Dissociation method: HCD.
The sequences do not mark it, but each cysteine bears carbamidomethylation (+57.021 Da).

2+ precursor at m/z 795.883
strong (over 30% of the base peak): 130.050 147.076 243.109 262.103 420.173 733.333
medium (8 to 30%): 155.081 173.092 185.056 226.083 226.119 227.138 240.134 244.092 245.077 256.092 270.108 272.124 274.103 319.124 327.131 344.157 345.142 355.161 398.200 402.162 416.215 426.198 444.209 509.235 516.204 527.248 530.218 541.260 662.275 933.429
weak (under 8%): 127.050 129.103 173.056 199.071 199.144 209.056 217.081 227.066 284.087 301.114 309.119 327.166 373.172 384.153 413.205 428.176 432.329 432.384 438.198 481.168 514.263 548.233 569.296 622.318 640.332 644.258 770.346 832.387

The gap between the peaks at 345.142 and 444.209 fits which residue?
The spacing comes out at 99.067. That corresponds to valine (V), residue mass 99.068.

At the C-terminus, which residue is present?
Glutamine, written Q.

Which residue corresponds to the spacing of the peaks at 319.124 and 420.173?
For a gap of 101.049, the match is threonine (T), with residue mass 101.048.

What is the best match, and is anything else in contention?
  ATDGVTLTGINQTGDQ: 0.99

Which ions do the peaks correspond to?
y1 147.08, y1-NH3 130.05, y4 420.17, y2 262.10, int. NQ 243.11, int. TDG 274.10, b4 345.14, a5 416.22, b5-H2O 426.20, y6 662.28, int. DGV 272.12, y4-H2O 402.16, y2-H2O 244.09, int. TDG-H2O 256.09, y2-NH3 245.08, y5-H2O 530.22, b2 173.09, y3 319.12, b4-H2O 327.13, b6-H2O 527.25, b3-H2O 270.11, int. NQT 344.16, b5 444.21, b2-H2O 155.08, y9 933.43, y3-H2O 301.11, b7-H2O 640.33, int. DG 173.06, int. TD 217.08, y5 548.23, int. TDGV 373.17, y6-H2O 644.26, y8 832.39, int. TD-H2O 199.07

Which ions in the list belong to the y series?
y1, y2, y3, y4, y5, y6, y8 and y9.

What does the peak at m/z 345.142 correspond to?
The ion b4 accounts for m/z 345.142: the first 4 residues (ATDG), charge 1+.

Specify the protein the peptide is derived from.
Protein kinase C and casein kinase substrate in neurons protein 2 (PACSIN2, Q9UNF0), residues 320 to 335.